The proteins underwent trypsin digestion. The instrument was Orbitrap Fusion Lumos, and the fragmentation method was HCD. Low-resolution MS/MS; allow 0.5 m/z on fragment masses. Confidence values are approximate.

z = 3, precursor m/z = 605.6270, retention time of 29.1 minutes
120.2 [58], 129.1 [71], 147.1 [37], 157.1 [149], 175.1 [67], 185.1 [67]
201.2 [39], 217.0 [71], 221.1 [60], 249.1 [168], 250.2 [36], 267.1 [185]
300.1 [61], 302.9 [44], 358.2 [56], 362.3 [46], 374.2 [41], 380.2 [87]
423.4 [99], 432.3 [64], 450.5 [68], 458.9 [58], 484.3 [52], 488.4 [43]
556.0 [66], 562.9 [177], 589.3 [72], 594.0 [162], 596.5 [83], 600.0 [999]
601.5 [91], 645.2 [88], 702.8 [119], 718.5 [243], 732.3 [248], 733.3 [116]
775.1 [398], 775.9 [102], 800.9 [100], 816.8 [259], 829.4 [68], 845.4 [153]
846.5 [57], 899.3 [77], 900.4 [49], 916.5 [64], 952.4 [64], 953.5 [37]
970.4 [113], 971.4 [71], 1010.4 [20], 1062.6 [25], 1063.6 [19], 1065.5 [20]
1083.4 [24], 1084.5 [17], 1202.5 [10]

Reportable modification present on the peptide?
Negative.

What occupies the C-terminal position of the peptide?
R, arginine.

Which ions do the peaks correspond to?
120.2 is imm. F | 157.1 is y1-H2O | 175.1 is y1 | 249.1 is b2-H2O | 267.1 is b2 | 302.9 is y5^2+ | 362.3 is b3-H2O | 380.2 is b3 | 423.4 is y7^2+ | 432.3 is y3 | 458.9 is y8^2+ | 562.9 is y14^3+ | 589.3 is y10^2+ | 600.0 is precursor-H2O^3+ | 718.5 is y12^2+ | 732.3 is y6 | 733.3 is y6 isotope | 775.1 is y13^2+ | 845.4 is y7 | 846.5 is y7 isotope | 899.3 is b7 | 900.4 is b7 isotope | 916.5 is y8 | 952.4 is b8-H2O | 953.5 is b8-H2O isotope | 970.4 is b8 | 971.4 is b8 isotope | 1063.6 is y9 | 1065.5 is b9-H2O | 1083.4 is b9 | 1084.5 is b9 isotope

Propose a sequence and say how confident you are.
{"EHLEENFAIQGDKER": "99%"}

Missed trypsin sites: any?
1, namely after K13.

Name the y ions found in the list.
y1, y3, y5, y6, y7, y8, y9, y10, y12, y13 and y14.

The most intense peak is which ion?
That's precursor-H2O^3+ at m/z 600.0, in other words the whole peptide after loss of water.